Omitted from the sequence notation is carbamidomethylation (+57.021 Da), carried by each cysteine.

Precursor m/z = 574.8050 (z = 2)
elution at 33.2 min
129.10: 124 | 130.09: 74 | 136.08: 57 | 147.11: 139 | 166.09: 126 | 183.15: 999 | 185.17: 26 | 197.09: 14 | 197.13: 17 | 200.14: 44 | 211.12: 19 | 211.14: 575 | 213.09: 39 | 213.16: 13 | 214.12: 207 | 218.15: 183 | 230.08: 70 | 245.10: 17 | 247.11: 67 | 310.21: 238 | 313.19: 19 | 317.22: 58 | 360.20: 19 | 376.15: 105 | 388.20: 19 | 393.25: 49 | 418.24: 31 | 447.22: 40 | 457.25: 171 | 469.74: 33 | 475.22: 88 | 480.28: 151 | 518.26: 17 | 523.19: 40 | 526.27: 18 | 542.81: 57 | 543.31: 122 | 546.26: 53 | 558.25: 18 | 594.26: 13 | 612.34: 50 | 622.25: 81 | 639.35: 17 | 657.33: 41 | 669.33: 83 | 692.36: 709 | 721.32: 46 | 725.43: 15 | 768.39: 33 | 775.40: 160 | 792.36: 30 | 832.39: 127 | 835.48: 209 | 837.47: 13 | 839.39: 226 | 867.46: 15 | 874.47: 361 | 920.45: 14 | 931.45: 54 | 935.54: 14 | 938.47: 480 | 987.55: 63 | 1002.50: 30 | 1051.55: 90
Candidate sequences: {"PIVM[Oxidation]PDYVAK": "secure, 99%"}
Theoretical neutral mass: 1147.5947 Da
Error: +0.6 ppm
Intensity explained: 82%
From protein: MARVEL domain-containing protein 2 (MARVELD2, Q8N4S9)
Protein positions: 436-445
Taxon: Homo sapiens
Neutral mass: 1147.595 Da
Residues the ladder does not order: P5-D6
Interpreted peaks: y1-H2O at 129.10 | y1-NH3 at 130.09 | imm(Y) at 136.08 | y1 at 147.11 | a2 at 183.15 | int. IV-CO at 185.17 | y2-H2O at 200.14 | b2 at 211.14 | int. PD at 213.09 | int. IV at 213.16 | y2 at 218.15 | int. M[Oxidation]P at 245.10 | int. VM[Oxidation] at 247.11 | b3 at 310.21 | y3 at 317.22 | int. IVM[Oxidation] at 360.20 | int. PDY at 376.15 | b4-CH4SO at 393.25 | b4 at 457.25 | y8 2+ at 469.74 | int. PDYV at 475.22 | y4 at 480.28 | int. M[Oxidation]PDY at 523.19 | y9 2+ at 526.27 | p-CH4SO 2+ at 542.81 | int. PDYVA at 546.26 | b6 at 669.33 | y6 at 692.36 | b7-CH4SO at 768.39 | y7-CH4SO at 775.40 | b7 at 832.39 | y7 at 839.39 | b8-CH4SO at 867.46 | y8-CH4SO at 874.47 | y8-H2O at 920.45 | y8 at 938.47 | y9-CH4SO at 987.55 | b9 at 1002.50 | y9 at 1051.55

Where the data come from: Biological source: Homo sapiens. Protease for the digest: trypsin. Fragmented using HCD.